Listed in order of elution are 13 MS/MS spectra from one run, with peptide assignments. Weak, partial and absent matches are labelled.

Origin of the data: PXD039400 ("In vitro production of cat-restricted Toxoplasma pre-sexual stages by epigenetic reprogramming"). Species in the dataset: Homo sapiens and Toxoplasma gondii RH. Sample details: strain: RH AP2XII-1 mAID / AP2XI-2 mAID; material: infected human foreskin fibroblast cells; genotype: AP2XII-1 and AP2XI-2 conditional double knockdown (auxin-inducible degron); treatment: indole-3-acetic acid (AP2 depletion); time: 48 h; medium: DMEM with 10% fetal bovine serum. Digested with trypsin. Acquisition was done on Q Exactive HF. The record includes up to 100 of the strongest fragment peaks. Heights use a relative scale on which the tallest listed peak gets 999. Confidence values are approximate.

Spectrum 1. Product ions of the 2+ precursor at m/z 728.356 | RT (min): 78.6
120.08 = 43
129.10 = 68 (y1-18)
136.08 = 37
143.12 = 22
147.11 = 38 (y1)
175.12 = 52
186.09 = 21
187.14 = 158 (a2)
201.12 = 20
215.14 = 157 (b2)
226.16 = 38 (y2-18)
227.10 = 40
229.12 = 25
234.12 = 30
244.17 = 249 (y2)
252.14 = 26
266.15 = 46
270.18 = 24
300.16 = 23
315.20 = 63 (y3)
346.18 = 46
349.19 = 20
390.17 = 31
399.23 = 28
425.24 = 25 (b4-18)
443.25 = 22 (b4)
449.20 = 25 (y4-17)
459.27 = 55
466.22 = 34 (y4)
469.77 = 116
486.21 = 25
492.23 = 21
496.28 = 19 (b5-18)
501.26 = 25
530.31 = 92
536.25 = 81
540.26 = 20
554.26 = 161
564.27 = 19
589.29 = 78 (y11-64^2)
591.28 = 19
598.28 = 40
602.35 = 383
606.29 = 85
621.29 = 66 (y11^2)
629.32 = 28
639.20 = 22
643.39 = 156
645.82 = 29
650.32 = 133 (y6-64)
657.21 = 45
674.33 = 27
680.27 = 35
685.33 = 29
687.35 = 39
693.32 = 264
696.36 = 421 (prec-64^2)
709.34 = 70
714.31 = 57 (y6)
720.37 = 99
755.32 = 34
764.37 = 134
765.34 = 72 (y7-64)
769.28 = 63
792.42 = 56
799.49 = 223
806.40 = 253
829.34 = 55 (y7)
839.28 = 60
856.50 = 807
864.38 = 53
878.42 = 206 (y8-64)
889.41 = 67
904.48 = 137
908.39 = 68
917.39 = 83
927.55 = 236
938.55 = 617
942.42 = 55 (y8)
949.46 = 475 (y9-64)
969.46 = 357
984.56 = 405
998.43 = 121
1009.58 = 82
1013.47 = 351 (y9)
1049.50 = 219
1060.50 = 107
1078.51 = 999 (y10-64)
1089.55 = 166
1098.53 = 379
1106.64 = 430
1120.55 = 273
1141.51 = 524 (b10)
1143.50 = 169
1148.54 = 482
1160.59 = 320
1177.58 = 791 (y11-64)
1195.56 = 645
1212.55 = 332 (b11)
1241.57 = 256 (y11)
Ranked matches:
* TLVEALDTM(+15.99)EAPK and a sodium ion in place of a proton (+21.982 Da), position not fixed by the fragments [0.90]

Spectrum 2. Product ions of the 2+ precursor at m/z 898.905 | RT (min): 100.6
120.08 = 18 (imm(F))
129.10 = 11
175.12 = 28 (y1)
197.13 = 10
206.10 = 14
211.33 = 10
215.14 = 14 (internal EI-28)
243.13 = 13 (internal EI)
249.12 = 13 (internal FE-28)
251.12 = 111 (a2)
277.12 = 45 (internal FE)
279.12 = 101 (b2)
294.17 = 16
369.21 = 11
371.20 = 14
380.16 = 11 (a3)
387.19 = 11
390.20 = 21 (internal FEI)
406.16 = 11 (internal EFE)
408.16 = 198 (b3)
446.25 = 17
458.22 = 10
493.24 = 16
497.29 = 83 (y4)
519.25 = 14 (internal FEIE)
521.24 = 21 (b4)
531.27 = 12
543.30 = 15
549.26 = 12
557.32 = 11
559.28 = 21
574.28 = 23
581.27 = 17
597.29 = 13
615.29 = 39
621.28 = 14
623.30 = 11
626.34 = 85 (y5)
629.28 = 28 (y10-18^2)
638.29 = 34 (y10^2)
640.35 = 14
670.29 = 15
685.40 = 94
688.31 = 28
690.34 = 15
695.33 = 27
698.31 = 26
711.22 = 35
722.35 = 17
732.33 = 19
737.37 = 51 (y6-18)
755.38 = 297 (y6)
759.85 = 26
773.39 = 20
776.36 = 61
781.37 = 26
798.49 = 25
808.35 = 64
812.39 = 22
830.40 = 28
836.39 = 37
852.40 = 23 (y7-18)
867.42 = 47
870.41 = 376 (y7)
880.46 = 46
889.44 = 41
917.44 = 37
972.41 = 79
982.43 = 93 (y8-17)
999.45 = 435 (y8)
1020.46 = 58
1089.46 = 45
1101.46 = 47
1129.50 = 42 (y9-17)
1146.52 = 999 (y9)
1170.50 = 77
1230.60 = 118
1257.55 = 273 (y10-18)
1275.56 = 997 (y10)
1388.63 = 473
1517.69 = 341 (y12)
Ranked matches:
* MFEIEFEDEEGHKR with an M+1 precursor [0.99]
Theoretical neutral mass: 1794.7883 Da; Matched intensity: 71%; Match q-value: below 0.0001

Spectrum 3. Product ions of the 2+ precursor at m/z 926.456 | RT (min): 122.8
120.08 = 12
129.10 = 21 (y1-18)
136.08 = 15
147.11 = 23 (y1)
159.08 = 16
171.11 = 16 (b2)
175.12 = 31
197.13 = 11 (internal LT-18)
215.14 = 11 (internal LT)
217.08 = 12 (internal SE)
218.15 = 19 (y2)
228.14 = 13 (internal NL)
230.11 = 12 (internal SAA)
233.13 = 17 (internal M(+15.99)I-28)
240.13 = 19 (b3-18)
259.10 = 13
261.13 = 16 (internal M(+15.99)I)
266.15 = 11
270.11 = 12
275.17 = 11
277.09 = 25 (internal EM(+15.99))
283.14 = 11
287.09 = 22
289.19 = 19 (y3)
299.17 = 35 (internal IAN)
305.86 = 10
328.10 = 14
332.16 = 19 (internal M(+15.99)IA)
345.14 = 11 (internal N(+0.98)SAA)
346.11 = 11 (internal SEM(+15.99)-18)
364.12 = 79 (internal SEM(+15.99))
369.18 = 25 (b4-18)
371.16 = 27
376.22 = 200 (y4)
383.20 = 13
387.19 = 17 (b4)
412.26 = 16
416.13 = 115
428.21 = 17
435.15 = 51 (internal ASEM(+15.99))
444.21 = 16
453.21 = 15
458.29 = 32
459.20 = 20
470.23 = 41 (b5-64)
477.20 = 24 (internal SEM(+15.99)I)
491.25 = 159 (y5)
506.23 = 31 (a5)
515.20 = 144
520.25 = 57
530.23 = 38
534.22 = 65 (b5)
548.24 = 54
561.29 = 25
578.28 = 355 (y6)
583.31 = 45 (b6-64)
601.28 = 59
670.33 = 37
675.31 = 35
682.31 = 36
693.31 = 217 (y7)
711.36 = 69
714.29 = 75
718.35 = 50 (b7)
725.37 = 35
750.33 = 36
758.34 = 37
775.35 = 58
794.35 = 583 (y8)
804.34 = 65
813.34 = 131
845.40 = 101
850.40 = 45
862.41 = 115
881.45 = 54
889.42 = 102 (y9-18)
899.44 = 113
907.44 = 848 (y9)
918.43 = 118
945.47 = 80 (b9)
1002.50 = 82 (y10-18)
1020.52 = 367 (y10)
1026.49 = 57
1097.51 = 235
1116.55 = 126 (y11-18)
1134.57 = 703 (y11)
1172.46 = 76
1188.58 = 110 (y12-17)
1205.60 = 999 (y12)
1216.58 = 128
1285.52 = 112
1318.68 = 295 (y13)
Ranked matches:
* VASEM(+15.99)IANLLTDSN(+0.98)SAAK [0.99]
Theoretical neutral mass: 1850.8932 Da; Matched intensity: 70%; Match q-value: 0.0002

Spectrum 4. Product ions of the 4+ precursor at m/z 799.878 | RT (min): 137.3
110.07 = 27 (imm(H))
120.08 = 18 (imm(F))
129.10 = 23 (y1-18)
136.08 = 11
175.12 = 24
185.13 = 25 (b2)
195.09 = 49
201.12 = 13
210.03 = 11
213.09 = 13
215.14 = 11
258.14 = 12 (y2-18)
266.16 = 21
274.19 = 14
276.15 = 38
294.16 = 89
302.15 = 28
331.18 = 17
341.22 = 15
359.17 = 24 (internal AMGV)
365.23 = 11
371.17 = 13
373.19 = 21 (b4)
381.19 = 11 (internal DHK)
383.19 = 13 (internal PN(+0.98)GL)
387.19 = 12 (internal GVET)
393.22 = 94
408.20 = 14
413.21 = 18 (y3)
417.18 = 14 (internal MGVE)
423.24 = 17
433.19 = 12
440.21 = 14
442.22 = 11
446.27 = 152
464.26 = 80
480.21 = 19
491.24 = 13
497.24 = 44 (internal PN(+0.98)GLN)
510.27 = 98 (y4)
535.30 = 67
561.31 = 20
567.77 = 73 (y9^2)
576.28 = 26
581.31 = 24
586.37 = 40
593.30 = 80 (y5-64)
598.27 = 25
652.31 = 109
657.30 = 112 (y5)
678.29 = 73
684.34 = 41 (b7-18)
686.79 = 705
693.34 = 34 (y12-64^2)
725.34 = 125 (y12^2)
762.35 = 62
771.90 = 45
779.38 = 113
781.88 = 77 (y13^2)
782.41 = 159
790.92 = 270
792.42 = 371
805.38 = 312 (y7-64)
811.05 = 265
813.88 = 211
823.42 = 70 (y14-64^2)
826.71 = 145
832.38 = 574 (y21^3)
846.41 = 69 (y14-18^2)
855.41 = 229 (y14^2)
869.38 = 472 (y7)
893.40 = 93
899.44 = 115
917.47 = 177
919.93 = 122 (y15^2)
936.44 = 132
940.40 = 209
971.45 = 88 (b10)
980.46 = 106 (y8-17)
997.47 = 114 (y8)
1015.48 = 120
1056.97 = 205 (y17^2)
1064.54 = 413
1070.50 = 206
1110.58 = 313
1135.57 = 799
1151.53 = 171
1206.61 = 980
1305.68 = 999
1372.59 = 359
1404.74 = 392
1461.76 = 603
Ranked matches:
* IAMGVETPN(+0.98)GLNC(+57.02)EFLTVDHKPDM(+15.99)PHEK [0.85]
* IAMGVETPNGLNC(+57.02)EFLTVDHKPDM(+15.99)PHEK with an M+1 precursor [0.05]
Theoretical neutral mass: 3195.4675 Da; Matched intensity: 25%

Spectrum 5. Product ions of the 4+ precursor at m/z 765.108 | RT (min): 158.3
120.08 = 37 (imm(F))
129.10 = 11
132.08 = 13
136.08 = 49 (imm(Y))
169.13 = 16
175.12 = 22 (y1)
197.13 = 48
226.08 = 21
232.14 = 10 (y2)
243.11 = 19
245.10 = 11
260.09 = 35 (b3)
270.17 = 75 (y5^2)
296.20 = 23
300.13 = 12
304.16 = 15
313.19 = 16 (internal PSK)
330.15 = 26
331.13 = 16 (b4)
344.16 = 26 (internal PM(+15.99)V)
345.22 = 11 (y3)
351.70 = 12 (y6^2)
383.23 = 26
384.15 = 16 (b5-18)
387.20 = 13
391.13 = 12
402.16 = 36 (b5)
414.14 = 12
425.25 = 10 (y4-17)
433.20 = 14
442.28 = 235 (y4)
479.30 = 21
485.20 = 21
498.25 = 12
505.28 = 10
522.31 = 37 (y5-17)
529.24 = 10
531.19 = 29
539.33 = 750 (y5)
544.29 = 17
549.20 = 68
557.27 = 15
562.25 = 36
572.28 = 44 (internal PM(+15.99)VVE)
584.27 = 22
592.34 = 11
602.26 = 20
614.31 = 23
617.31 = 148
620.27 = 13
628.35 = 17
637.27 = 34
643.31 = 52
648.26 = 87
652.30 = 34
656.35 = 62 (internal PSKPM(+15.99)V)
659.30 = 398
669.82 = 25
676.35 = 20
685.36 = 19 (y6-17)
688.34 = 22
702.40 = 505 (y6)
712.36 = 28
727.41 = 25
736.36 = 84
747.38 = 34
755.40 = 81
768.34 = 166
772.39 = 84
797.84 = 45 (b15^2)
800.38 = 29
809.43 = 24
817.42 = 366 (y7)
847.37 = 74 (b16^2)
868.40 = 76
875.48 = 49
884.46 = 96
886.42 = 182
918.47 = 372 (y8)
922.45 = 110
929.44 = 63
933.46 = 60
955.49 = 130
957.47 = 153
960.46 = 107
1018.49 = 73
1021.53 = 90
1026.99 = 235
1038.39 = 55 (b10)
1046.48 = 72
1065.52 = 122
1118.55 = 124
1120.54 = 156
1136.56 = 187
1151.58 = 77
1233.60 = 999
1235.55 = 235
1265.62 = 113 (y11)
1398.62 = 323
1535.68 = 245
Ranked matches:
* SGDAAM(+31.99)VNMEPSKPM(+15.99)VVEAFTDYPPLGR [0.50]
* SGDAAMVNM(+31.99)EPSKPM(+15.99)VVEAFTDYPPLGR [0.35]

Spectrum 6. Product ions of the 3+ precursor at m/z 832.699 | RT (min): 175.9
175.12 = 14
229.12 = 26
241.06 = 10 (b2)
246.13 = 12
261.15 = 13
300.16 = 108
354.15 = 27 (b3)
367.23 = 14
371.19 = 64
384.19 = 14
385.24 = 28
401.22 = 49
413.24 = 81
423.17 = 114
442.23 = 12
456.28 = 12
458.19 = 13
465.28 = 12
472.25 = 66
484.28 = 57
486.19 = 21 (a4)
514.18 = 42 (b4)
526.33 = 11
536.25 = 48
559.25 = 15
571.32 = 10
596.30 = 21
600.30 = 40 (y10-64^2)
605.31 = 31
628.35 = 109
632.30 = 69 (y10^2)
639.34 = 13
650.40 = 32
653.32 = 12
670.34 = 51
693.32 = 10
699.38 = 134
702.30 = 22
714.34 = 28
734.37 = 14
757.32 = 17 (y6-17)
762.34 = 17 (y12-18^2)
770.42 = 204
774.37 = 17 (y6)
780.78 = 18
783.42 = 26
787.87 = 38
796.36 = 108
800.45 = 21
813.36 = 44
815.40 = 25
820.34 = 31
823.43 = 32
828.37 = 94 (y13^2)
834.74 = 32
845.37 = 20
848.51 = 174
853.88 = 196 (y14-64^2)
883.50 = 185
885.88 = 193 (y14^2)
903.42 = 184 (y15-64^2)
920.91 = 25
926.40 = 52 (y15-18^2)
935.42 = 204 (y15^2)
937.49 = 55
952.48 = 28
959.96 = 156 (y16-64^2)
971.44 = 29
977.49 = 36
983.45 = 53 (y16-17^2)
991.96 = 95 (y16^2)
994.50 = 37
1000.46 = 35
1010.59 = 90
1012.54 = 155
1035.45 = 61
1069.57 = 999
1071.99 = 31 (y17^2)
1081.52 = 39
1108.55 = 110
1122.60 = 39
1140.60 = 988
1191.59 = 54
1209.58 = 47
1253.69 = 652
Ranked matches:
* C(+39.99)PLC(+57.02)LVDNYDFRGETNM(+15.99)HQK [0.40]

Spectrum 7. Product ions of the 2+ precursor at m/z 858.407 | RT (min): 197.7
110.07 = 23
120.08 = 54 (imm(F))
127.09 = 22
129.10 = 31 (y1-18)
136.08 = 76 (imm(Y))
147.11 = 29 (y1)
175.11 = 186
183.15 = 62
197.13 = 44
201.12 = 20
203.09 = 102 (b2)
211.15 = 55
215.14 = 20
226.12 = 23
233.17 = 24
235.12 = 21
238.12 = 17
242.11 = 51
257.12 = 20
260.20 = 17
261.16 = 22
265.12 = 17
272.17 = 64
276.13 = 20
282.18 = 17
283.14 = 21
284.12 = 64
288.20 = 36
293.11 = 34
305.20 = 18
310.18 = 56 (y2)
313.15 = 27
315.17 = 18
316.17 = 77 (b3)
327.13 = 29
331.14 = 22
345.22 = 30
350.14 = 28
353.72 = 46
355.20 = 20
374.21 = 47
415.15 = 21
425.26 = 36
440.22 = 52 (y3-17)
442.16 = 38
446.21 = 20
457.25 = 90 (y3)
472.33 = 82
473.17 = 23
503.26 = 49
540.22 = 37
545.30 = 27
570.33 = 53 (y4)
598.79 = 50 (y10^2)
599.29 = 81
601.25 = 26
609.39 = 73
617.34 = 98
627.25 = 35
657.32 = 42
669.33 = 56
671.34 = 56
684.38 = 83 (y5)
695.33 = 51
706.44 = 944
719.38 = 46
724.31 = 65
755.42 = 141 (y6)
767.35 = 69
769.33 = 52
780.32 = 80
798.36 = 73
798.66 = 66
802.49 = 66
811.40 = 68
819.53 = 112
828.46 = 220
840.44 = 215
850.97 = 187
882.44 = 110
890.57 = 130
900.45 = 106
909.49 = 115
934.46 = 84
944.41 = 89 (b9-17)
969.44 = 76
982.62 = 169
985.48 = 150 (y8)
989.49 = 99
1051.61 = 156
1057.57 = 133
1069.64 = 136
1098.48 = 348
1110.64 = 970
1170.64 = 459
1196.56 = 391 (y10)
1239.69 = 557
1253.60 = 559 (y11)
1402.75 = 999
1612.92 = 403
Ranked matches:
* AMLFGPNN(+0.98)DANLFYK [0.90]
Theoretical neutral mass: 1714.8025 Da; Matched intensity: 18%; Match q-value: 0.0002

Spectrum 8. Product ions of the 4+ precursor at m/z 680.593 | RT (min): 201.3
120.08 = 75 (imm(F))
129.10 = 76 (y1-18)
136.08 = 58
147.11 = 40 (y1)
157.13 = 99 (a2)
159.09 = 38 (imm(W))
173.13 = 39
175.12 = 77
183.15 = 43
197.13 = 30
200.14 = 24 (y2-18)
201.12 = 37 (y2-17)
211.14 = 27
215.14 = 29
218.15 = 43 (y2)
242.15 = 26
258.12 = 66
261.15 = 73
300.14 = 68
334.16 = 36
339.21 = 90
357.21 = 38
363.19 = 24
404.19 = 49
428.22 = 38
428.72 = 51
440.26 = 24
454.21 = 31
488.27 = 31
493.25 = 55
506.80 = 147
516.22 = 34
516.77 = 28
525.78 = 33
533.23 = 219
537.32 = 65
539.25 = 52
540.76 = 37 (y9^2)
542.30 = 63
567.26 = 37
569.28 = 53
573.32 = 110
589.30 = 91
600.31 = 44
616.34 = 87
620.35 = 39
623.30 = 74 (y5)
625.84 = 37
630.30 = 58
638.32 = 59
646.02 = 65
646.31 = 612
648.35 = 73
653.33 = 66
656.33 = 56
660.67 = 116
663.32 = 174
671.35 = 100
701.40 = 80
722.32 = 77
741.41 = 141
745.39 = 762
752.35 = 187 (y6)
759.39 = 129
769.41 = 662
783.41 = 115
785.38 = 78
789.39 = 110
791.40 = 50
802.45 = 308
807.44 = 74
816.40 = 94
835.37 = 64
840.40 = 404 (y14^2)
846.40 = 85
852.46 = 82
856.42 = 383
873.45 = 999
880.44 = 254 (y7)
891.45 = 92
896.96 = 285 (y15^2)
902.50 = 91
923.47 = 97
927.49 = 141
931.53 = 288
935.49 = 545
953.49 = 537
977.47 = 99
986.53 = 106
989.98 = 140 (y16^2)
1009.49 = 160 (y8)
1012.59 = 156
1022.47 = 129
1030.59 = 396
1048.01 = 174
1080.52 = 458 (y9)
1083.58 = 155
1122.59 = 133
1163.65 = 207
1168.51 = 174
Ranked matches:
* AIQEALDWLDKN(+0.98)QLAEKEEFEAK [0.80]
* AIQEALDWLDKNQ(+0.98)LAEKEEFEAK [0.05]

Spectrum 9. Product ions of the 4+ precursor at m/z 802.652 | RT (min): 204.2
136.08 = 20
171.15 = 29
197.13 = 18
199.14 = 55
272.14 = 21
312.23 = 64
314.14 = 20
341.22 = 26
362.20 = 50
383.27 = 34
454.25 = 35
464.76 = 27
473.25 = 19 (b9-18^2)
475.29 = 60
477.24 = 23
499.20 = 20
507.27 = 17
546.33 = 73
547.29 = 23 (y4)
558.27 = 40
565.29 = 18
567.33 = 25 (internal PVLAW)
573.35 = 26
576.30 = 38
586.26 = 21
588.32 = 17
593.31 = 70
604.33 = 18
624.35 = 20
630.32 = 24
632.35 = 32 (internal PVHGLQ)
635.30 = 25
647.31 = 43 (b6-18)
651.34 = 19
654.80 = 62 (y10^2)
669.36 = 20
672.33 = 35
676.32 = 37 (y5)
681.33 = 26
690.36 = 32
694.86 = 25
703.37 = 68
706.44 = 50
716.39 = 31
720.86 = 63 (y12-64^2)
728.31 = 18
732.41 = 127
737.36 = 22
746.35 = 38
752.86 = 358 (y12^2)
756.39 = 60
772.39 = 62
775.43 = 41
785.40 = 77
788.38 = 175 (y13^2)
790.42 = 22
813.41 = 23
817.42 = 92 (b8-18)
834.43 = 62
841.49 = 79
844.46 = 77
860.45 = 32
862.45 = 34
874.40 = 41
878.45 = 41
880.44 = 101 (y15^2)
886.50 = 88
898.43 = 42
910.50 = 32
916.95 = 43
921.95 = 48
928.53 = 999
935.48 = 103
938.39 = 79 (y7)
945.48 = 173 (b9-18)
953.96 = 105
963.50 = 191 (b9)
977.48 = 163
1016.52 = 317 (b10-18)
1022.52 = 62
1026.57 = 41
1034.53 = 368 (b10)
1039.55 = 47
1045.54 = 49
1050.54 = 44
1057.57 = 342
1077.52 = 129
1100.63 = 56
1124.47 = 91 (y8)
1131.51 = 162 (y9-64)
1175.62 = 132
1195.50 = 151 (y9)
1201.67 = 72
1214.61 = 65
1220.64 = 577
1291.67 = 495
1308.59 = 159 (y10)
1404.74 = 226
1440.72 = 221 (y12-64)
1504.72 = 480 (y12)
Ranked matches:
* ETTPVHGLQAPSSAAAIAPVLAWM(+15.99)DEEDRK with an M+1 precursor [0.90]
Theoretical neutral mass: 3205.5714 Da; Matched intensity: 36%; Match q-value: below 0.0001

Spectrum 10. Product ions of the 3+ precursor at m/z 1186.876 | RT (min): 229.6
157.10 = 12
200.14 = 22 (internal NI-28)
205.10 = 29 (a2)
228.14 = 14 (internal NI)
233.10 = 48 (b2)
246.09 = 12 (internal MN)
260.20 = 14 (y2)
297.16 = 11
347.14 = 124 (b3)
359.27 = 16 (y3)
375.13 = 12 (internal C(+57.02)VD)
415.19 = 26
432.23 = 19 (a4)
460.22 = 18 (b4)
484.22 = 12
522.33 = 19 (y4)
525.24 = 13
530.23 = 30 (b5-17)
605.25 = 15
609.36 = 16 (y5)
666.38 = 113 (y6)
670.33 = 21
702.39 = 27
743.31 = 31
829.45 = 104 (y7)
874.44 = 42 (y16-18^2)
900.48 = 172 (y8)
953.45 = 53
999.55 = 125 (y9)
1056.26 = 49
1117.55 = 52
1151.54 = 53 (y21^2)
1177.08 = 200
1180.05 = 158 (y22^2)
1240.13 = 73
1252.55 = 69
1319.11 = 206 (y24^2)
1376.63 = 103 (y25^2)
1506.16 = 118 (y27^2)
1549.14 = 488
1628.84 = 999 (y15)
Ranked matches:
* TMNISC(+57.02)VDYN(+0.98)GGFAC(+57.02)THPSTNMVVAYGSYVLK with an M+1 precursor [0.90]
Theoretical neutral mass: 3556.5771 Da; Matched intensity: 69%

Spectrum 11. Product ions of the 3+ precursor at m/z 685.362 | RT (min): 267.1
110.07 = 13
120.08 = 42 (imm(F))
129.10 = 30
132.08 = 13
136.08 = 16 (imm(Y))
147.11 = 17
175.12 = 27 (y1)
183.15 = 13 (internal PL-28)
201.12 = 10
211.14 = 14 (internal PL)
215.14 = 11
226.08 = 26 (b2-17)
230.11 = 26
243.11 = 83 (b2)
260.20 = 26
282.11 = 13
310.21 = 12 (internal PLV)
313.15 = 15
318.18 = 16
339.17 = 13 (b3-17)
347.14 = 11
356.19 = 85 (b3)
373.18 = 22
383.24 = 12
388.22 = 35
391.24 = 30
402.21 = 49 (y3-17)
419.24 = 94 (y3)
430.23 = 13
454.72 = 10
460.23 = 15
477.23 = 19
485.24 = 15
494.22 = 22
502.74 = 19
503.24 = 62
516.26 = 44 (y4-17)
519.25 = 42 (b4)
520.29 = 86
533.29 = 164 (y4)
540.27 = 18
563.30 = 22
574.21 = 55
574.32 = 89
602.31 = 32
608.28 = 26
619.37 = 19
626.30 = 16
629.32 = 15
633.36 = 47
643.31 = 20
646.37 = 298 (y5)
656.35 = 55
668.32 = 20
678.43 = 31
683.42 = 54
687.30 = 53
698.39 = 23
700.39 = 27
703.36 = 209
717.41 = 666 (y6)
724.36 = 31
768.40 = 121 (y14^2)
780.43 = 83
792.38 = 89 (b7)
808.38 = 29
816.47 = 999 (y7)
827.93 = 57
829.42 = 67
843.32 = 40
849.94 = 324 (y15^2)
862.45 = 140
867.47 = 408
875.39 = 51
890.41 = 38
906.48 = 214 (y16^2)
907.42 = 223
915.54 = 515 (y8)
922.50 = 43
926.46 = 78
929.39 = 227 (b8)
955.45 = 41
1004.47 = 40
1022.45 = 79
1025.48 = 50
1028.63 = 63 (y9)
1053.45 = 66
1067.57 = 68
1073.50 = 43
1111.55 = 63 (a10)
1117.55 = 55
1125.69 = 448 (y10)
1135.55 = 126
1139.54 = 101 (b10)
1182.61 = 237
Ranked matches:
* NQIYTTADPLVVAINPFR plus a sodium ion in place of a proton (+21.982 Da), site not determined [0.90]

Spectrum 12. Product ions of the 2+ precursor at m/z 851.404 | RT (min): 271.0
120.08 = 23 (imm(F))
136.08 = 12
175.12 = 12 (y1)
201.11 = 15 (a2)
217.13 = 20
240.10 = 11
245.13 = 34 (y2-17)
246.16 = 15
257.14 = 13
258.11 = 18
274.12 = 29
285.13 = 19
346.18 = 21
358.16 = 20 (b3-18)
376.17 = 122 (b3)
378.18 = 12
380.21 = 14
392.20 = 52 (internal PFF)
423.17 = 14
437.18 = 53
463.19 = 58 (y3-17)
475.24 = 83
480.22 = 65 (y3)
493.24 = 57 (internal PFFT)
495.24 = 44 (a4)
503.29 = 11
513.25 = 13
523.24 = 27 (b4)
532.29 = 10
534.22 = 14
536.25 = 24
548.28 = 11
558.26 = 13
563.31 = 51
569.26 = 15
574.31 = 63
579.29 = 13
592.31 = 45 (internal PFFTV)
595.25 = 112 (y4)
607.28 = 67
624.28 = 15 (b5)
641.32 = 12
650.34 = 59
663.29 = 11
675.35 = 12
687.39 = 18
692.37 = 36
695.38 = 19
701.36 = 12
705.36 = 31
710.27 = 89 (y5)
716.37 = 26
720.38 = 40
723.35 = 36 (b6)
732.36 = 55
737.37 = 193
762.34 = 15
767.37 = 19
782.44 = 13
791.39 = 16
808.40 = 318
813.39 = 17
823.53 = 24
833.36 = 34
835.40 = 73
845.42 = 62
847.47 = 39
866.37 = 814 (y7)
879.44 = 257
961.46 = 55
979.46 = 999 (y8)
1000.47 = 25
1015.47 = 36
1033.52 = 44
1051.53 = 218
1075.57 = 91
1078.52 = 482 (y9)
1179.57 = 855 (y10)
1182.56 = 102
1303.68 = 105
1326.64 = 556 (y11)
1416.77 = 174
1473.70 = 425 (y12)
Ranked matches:
* MPFFTVLGVDDW(+31.99)SR [0.90]
Theoretical neutral mass: 1700.7868 Da; Matched intensity: 63%; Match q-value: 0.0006

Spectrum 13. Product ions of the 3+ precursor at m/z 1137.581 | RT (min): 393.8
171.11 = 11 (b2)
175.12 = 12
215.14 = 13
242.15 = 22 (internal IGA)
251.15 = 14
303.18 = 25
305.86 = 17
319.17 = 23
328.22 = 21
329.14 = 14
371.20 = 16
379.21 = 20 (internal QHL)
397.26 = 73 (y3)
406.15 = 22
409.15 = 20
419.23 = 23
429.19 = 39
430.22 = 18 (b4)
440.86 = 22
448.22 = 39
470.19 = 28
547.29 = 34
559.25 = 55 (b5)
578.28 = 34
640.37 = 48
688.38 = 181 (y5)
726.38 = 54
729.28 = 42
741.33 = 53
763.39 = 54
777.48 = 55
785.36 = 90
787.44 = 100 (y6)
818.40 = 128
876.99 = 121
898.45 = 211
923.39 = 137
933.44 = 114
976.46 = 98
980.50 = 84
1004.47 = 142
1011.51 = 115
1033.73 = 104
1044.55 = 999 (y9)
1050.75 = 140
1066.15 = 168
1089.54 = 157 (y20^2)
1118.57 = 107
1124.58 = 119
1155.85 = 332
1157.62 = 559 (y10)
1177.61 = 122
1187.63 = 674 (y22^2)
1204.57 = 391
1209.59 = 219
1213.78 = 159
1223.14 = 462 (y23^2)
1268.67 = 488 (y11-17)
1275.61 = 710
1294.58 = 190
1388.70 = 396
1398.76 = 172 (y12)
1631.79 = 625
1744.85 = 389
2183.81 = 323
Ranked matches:
* VAMQEFM(+15.99)IAPVGASTIQEAIQIGAEVYQHLK with a sodium ion in place of a proton (+21.982 Da); the site is not settled [0.40]